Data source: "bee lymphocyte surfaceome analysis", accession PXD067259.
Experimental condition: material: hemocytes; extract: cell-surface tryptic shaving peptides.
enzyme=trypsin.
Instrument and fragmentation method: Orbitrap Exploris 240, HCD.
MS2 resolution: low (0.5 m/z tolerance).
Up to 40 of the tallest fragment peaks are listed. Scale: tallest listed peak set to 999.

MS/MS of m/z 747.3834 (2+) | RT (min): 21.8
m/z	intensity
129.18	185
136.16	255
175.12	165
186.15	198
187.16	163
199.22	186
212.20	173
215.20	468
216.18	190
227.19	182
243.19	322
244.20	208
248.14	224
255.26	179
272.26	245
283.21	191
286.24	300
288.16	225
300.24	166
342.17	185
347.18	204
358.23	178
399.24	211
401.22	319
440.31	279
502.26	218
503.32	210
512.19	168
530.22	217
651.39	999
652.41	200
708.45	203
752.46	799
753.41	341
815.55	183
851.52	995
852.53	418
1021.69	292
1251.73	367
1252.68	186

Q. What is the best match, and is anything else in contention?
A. IEDDGLVTPNPAPR [high]

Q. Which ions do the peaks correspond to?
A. {"175.12": "y1", "272.26": "y2", "440.31": "y4", "651.39": "y6", "752.46": "y7", "851.52": "y8", "1021.69": "y10", "1251.73": "y12", "243.19": "b2", "358.23": "b3", "530.22": "b5", "255.26": "y2-NH3", "512.19": "b5-H2O", "215.20": "a2", "502.26": "a5", "652.41": "y6 isotope", "753.41": "y7 isotope", "852.53": "y8 isotope", "1252.68": "y12 isotope"}

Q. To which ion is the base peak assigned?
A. For m/z 651.39, the assignment is y6: the last 6 residues (PNPAPR), charge 1+.

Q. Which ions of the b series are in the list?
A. b2, b3 and b5.

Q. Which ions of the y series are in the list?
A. y1, y2, y4, y6, y7, y8, y10 and y12.